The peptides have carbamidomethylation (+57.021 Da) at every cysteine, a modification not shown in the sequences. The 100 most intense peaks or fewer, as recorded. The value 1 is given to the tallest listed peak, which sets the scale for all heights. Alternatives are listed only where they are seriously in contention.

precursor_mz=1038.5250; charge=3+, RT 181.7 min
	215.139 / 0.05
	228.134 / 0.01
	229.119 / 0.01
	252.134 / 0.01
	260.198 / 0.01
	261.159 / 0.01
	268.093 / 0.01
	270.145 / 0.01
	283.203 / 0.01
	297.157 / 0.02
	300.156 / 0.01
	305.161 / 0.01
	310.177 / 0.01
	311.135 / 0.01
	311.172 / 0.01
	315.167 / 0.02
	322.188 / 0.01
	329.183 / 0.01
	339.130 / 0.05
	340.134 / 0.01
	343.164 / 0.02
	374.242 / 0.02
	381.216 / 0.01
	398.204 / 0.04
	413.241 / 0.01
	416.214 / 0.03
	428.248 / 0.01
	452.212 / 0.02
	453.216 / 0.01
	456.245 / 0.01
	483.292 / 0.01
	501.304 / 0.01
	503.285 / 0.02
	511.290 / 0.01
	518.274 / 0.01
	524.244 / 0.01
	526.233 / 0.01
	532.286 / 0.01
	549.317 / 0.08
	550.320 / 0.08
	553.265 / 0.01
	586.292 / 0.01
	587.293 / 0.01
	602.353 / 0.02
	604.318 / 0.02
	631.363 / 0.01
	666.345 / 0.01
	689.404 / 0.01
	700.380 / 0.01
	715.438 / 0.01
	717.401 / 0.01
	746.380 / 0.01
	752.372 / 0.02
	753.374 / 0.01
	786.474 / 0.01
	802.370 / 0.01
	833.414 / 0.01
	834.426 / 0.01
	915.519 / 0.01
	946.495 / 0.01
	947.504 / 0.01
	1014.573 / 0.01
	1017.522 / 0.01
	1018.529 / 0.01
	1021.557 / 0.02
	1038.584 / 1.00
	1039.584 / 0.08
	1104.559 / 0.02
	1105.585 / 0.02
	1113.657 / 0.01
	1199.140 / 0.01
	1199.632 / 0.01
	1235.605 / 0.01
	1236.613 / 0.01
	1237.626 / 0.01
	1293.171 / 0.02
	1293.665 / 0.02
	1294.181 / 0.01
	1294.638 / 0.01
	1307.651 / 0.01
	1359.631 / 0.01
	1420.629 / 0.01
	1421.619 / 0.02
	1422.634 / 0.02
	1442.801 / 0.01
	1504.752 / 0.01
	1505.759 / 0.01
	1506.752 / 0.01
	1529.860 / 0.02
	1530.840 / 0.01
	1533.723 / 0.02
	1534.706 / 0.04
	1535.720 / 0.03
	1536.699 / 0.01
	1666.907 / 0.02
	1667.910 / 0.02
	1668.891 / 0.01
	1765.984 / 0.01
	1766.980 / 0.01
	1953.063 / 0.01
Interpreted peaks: [(215.139, "b2"), (398.204, "b4-H2O"), (416.214, "b4"), (1666.907, "y15"), (1293.665, "y25++ isotope"), (602.353, "y5"), (1529.860, "y14"), (1293.171, "y25++"), (1667.910, "y15 isotope"), (503.285, "y4"), (297.157, "internal-LNS-H2O"), (315.167, "internal-LNS"), (374.242, "y3"), (343.164, "internal-VEN"), (1765.984, "y16"), (329.183, "b3"), (1014.573, "y9"), (786.474, "y7"), (1766.980, "y16 isotope"), (456.245, "internal-IVEN"), (511.290, "b5-H2O"), (311.172, "b3-H2O"), (260.198, "y2"), (1199.632, "y23++ isotope"), (428.248, "internal-LNSI"), (413.241, "internal-VEAI"), (1442.801, "y13"), (915.519, "y8"), (1113.657, "y10"), (1199.140, "y23++"), (715.438, "y6"), (300.156, "internal-VEA")]
Suggested sequence: TLNSISTSTDAASVVHSTDLVVEAIVENLK 90%
Chemical formula: C133H225N35O50
Calculated monoisotopic mass: 3112.6140 Da
Intensity explained: 19%
Bond coverage: 18 of 29
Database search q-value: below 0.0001
Measured neutral mass: 3112.553 Da

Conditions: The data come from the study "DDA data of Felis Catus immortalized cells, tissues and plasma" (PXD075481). This sample is of Felis catus origin. Experimental condition: material: brain tissue; health: healthy. The proteins had been digested by trypsin. Instrument: Q Exactive HF, HCD.